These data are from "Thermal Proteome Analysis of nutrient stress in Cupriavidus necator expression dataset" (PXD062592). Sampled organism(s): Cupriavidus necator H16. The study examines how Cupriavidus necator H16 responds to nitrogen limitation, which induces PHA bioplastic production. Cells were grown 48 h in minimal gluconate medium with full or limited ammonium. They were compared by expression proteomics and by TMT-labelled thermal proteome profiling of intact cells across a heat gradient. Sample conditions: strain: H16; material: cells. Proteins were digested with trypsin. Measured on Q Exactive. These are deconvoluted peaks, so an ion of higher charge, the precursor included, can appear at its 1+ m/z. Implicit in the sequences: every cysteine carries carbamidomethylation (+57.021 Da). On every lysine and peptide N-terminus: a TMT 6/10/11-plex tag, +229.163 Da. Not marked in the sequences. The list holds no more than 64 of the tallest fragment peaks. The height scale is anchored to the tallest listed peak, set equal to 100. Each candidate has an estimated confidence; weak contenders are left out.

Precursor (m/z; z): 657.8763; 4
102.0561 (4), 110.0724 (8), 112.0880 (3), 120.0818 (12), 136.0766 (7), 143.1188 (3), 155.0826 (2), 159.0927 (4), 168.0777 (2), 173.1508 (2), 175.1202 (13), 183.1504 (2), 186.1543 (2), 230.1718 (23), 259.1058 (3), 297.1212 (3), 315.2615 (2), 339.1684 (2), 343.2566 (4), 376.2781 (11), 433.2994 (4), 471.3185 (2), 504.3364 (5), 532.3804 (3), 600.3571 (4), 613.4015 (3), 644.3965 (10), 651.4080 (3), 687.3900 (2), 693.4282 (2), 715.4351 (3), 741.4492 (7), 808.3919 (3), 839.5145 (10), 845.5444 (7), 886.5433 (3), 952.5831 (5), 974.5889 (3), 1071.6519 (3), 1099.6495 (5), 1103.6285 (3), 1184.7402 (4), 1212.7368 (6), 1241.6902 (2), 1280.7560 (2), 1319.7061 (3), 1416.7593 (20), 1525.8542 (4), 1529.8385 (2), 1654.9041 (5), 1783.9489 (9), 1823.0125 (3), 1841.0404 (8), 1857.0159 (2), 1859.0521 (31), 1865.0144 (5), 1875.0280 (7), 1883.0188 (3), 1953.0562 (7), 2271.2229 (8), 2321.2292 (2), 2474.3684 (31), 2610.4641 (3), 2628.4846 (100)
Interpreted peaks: 376.2781: y1 +K | 532.3804: y2 +R | 845.5444: y5 +IAE | 974.5889: y6 +E | 1103.6285: y7 +E | 1319.7061: y9 +SE | 1416.7593: y10 +P | 1529.8385: y11 +L | 343.2566: b1 +L | 613.4015: b3 +NR | 952.5831: b6 +PLE | 1099.6495: b7 +F | 1212.7368: b8 +L | 1525.8542: b11 +PSE | 1654.9041: b12 +E | 1783.9489: b13 +E | 644.3965: y3-NH3 | 715.4351: y4-NH3 | 693.4282: b4-NH3 | 315.2615: a1 | 1071.6519: a7 | 1184.7402: a8 | 2628.4846: prec | 102.0561: E immonium | 112.0880: R-NH3 immonium | 120.0818: F immonium | 230.1718: cleaved tag
Candidate: LNRPLEFLPSEEEIAERK
Confidence in the match: 99%
Calculated mass: 2627.4688 Da
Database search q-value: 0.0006
Protein: NAD-glutamate dehydrogenase (gudB, Q0KBX7)
Location: 1256-1273
Measured neutral mass: 2627.476 Da
Residues whose order the peaks leave open: N2-R3, P4-E6, S10-E11, I14-E16